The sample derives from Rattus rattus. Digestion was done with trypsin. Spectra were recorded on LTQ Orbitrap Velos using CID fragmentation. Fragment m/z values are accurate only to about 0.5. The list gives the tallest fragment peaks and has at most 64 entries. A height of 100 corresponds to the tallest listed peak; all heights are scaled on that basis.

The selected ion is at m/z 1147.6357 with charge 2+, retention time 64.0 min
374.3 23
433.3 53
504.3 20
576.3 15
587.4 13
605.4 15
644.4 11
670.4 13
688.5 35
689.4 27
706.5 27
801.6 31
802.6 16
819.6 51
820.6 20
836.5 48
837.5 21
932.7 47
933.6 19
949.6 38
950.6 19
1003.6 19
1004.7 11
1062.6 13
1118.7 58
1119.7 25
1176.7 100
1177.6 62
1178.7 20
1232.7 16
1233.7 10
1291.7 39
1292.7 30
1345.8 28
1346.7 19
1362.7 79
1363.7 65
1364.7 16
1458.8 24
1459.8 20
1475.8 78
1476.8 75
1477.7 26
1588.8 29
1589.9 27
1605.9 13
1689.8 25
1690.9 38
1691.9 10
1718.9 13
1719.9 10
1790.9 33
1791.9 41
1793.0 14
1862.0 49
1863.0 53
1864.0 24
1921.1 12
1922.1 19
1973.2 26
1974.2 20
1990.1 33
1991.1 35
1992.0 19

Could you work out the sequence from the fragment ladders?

Since the precursor at m/z 1147.6357 has charge 2+, its neutral mass is 2293.257 Da.

y series, read from the C-terminus, beginning at water plus a proton (19.018):
y? 374.3: +355.3 = an unassigned stretch
y? 576.3: +202.0 = a gap (could be A + M, or D + S, or T + T, in either order)
y? 836.5: +260.2 = a gap (could be E + M, or F + L/I, or L/I + M(+15.99), or P + Y, in either order)
y? 949.6: +113.1 = L/I
y? 1062.6: +113.0 = L/I
y? 1176.7: +114.1 = N
y? 1291.7: +115.0 = D
y? 1362.7: +71.0 = A
y? 1475.8: +113.1 = L/I
y? 1588.8: +113.0 = L/I
y? 1689.8: +101.0 = T
y? 1790.9: +101.1 = T
y? 1862.0: +71.1 = A
Taking the last y ion from MH+ leaves 432.3 = Q with the terminal +304.21

The b series goes from the N-terminus, and its starting value is a proton (1.007):
b1 433.3: +432.3 = Q with the terminal +304.21
b2 504.3: +71.0 = A
b3 605.4: +101.1 = T
b4 706.5: +101.1 = T
b5 819.6: +113.1 = L/I
b6 932.7: +113.1 = L/I
b7 1003.6: +70.9 = A
b8 1118.7: +115.1 = D
b9 1232.7: +114.0 = N
b10 1345.8: +113.1 = L/I
b11 1458.8: +113.0 = L/I
b12 1605.9: +147.1 = F
b13 1718.9: +113.0 = L/I
b15 1921.1: +202.2 = a gap (could be A + M, or D + S, or T + T, in either order)
Beyond the last b ion, up to the whole peptide (MH+, less water): 355.2 = an unassigned stretch

Result: [+304.2054]-QATTLLADNLLFL<202.2><355.3>, incomplete where a mass is shown. I and L are not distinguished.

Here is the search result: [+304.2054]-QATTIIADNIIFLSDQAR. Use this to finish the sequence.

SD weighs 202.059, for the gap of 202.2.
QAR weighs 355.197, for the gap of 355.3.
Its calculated mass is 2293.258 Da, and the precursor gives 2293.257.

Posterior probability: 0.99
Peak assignments: 374.3 is y3, 576.3 is y5, 836.5 is y7, 949.6 is y8, 1062.6 is y9, 1176.7 is y10, 1291.7 is y11, 1362.7 is y12, 1475.8 is y13, 1588.8 is y14, 1689.8 is y15, 1790.9 is y16, 1862.0 is y17, 433.3 is b1, 504.3 is b2, 605.4 is b3, 706.5 is b4, 819.6 is b5, 932.7 is b6, 1003.6 is b7, 1118.7 is b8, 1232.7 is b9, 1345.8 is b10, 1458.8 is b11, 1605.9 is b12, 1718.9 is b13, 1921.1 is b15, 587.4 is b3-H2O, 688.5 is b4-H2O, 801.6 is b5-H2O, 820.6 is b5 isotope, 837.5 is y7 isotope, 933.6 is b6 isotope, 950.6 is y8 isotope, 1004.7 is b7 isotope, 1119.7 is b8 isotope, 1177.6 is y10 isotope, 1233.7 is b9 isotope, 1292.7 is y11 isotope, 1346.7 is b10 isotope, 1363.7 is y12 isotope, 1459.8 is b11 isotope, 1476.8 is y13 isotope, 1589.9 is y14 isotope, 1719.9 is b13 isotope, 1791.9 is y16 isotope, 1863.0 is y17 isotope